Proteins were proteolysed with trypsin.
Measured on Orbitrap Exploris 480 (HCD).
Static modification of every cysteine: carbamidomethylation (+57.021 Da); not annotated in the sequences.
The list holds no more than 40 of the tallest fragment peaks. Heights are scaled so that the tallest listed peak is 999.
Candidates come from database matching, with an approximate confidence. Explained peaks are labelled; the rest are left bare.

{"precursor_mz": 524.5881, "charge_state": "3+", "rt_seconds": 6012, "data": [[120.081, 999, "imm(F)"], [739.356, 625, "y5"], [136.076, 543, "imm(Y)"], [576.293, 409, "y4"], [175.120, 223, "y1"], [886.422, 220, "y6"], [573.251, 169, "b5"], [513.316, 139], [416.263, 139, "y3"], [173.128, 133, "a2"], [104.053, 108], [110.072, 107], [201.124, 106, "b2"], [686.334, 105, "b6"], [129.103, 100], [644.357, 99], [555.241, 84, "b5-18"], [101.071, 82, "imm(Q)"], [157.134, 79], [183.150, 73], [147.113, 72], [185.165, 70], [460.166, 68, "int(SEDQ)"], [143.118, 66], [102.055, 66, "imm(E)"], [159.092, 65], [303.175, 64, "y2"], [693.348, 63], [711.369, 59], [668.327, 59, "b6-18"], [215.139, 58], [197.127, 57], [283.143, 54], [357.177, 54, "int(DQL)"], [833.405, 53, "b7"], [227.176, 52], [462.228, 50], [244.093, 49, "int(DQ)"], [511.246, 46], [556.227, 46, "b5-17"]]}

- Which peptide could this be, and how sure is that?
  ISEDQLFYCLQR, very strong, 99%

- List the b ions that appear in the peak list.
  b2, b5, b6 and b7.